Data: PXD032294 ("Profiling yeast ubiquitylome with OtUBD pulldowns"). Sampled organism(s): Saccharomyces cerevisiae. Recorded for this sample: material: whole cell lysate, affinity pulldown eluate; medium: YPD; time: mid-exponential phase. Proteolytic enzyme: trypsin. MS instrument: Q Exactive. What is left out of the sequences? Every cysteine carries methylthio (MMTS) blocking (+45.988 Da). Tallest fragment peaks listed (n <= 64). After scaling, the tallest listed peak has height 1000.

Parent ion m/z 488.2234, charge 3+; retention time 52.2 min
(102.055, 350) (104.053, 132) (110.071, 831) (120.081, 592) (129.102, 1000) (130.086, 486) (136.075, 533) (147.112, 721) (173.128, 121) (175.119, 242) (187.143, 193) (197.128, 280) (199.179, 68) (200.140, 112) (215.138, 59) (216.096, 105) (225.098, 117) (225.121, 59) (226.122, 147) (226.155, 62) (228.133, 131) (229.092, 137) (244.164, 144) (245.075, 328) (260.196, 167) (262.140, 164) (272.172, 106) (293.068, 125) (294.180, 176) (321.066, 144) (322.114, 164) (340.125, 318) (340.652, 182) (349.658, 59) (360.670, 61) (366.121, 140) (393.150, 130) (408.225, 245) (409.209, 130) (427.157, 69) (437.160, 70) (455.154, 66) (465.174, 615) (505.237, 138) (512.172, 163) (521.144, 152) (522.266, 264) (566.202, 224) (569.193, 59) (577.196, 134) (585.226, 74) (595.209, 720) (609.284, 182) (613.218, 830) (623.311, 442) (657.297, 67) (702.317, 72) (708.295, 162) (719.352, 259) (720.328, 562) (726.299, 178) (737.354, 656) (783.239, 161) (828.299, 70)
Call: DSHN[+0.9840]GTINTNNFK
Conf.: 0.98
Mods: deamidation on N4 | Formula: C60H91N19O24 | Calculated monoisotopic mass: 1461.6484 Da | Error: -0.0 ppm | Intensity explained: 66% | Protein match: Mevalonate kinase (ERG12, P07277) | Protein's organism: Saccharomyces cerevisiae | Neutral mass: 1461.648 Da | Residues the ladder does not order: D1-H3
Assigned peaks:
(102.055, 350)(none) (104.053, 132)(none) (110.071, 831)(imm(H)) (120.081, 592)(imm(F)) (129.102, 1000)(y1-H2O) (130.086, 486)(y1-NH3) (136.075, 533)(none) (147.112, 721)(y1) (173.128, 121)(none) (175.119, 242)(none) (187.143, 193)(int TI-CO) (197.128, 280)(int TI-H2O) (199.179, 68)(none) (200.140, 112)(int IN-CO) (215.138, 59)(int TI) (216.096, 105)(int NT) (225.098, 117)(int SH) (225.121, 59)(none) (226.122, 147)(none) (226.155, 62)(none) (228.133, 131)(int IN) (229.092, 137)(int NN) (244.164, 144)(none) (245.075, 328)(none) (260.196, 167)(none) (262.140, 164)(none) (272.172, 106)(none) (293.068, 125)(none) (294.180, 176)(y2) (321.066, 144)(none) (322.114, 164)(b3-H2O) (340.125, 318)(b3) (340.652, 182)(none) (349.658, 59)(none) (360.670, 61)(y6-NH3++) (366.121, 140)(none) (393.150, 130)(none) (408.225, 245)(y3) (409.209, 130)(none) (427.157, 69)(a4) (437.160, 70)(none) (455.154, 66)(b4) (465.174, 615)(none) (505.237, 138)(y4-NH3) (512.172, 163)(b5) (521.144, 152)(none) (522.266, 264)(y4) (566.202, 224)(none) (569.193, 59)(none) (577.196, 134)(none) (585.226, 74)(a6) (595.209, 720)(b6-H2O) (609.284, 182)(none) (613.218, 830)(b6) (623.311, 442)(y5) (657.297, 67)(none) (702.317, 72)(none) (708.295, 162)(b7-H2O) (719.352, 259)(y6-H2O) (720.328, 562)(y6-NH3) (726.299, 178)(b7) (737.354, 656)(y6) (783.239, 161)(none) (828.299, 70)(none)